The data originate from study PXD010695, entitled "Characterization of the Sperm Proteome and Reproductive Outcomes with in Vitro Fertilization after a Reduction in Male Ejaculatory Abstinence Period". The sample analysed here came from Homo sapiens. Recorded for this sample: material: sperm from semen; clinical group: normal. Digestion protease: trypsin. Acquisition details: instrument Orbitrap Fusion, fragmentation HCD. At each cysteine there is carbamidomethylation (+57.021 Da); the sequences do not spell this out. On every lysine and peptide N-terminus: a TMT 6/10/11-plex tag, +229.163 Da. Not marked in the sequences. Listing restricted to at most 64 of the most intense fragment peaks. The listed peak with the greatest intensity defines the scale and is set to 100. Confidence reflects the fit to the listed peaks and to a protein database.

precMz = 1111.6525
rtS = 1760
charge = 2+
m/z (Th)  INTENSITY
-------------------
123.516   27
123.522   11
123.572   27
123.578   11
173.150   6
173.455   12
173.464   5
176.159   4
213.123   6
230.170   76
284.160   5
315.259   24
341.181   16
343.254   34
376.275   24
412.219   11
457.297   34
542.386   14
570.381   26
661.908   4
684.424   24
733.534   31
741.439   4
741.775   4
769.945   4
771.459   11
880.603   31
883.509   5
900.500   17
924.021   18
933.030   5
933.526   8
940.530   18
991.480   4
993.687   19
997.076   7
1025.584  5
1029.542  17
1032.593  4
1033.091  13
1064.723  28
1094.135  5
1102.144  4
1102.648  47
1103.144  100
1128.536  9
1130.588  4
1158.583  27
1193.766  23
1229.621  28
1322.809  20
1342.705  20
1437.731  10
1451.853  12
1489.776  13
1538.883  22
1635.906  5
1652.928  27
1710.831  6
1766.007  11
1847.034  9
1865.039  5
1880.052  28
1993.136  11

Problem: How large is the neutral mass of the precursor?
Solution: The m/z less the proton mass (1.00728), all multiplied by 2, is 2221.290 Da.

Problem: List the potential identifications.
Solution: INLNSEEEALFKK (confidence 99%)

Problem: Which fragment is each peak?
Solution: 376.275 y1; 733.534 y2; 880.603 y3; 993.687 y4; 1064.723 y5; 1193.766 y6; 1322.809 y7; 661.908 y7++; 1451.853 y8; 1538.883 y9; 769.945 y9++; 1652.928 y10; 1766.007 y11; 883.509 y11++; 1880.052 y12; 940.530 y12++; 343.254 b1; 457.297 b2; 570.381 b3; 684.424 b4; 771.459 b5; 900.500 b6; 1029.542 b7; 1158.583 b8; 1229.621 b9; 1342.705 b10; 1489.776 b11; 1847.034 b12; 924.021 b12++; 1635.906 y10-NH3; 315.259 a1; 542.386 a3; 1130.588 a8; 1102.648 precursor-H2O++; 1103.144 precursor-NH3++; 230.170 tag ion

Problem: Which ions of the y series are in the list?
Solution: y1, y2, y3, y4, y5, y6, y7, y8, y9, y10, y11 and y12.

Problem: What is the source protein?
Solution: L-lactate dehydrogenase C chain (LDHC, P07864), residues 306 to 318.

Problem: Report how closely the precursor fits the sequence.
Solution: The calculated m/z is 1111.6536, so the error is -1.0 ppm.

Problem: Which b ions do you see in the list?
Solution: b1, b2, b3, b4, b5, b6, b7, b8, b9, b10, b11 and b12.